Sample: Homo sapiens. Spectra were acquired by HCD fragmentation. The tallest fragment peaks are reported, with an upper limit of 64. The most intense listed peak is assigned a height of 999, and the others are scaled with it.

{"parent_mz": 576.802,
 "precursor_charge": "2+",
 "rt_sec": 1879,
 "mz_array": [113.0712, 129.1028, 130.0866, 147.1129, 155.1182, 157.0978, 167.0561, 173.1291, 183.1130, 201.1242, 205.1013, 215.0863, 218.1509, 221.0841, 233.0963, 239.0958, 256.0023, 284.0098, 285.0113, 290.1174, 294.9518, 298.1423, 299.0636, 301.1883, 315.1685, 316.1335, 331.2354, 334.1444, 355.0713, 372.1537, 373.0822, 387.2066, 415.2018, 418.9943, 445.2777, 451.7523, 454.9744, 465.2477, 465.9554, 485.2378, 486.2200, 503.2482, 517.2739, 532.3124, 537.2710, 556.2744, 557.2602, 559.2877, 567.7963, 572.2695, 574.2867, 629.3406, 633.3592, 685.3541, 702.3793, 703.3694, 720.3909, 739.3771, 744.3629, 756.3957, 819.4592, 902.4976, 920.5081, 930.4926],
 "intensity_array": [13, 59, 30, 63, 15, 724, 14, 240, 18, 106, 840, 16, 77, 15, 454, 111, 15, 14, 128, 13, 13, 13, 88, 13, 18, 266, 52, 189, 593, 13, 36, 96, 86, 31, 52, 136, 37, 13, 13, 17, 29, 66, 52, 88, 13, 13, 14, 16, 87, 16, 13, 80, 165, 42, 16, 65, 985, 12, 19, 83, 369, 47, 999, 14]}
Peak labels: 129.1028 y1-H2O+, 130.0866 y1-NH3+, 147.1129 y1+, 201.1242 y2-NH3+, 205.1013 a2+, 215.0863 b2-H2O+, 218.1509 y2+, 233.0963 b2+, 315.1685 internal SNL, 316.1335 b3-H2O+, 331.2354 y3+, 334.1444 b3+, 415.2018 b4-H2O+, 445.2777 y4+, 451.7523 y9-H2O++, 517.2739 y10-H2O++, 532.3124 y5+, 567.7963 prec-H2O++, 633.3592 y6+, 702.3793 y7-H2O+, 703.3694 y7-NH3+, 720.3909 y7+, 819.4592 y8+, 902.4976 y9-H2O+, 920.5081 y9+
Best candidate: TMTVSTSNLAK 0.99
Chemical formula: C47H85N13O18S | Calculated monoisotopic mass: 1151.5856 Da | Observed mass: 1151.589 Da | Residues whose order the peaks leave open: T1-M2